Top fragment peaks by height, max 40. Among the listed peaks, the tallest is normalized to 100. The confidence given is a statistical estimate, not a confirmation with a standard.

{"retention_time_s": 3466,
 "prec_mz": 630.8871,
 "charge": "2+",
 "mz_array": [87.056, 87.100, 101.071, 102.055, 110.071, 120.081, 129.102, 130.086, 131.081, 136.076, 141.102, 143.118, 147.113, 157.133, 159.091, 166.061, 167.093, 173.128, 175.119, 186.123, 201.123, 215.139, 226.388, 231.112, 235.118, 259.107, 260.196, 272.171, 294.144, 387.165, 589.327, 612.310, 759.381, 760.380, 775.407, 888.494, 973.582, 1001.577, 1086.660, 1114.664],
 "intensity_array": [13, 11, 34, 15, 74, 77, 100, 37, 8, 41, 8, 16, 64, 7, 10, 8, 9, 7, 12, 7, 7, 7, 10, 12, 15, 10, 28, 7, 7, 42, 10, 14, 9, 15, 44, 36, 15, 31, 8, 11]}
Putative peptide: (+57.02)-RLGVYELLLK [speculative, 15%]; or RLGVYE(+57.02)LLLK [speculative, 10%]
Same sequence; the site is what is uncertain.
Marked peaks under the best match: 102.055: immonium E; 129.102: y1-H2O; 130.086: y1-NH3; 136.076: immonium Y; 147.113: y1; 260.196: y2; 775.407: b6; 888.494: b7; 973.582: a8; 1001.577: b8; 1086.660: a9; 1114.664: b9

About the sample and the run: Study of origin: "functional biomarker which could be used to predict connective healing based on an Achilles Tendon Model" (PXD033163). Species: Homo sapiens. Conditions of this sample: material: Achilles tendon biopsy; clinical group: acute Achilles tendon rupture; method: C18 nanoLC, Q Exactive HF, data-dependent HCD. For digestion, trypsin was used. Frag. method: HCD.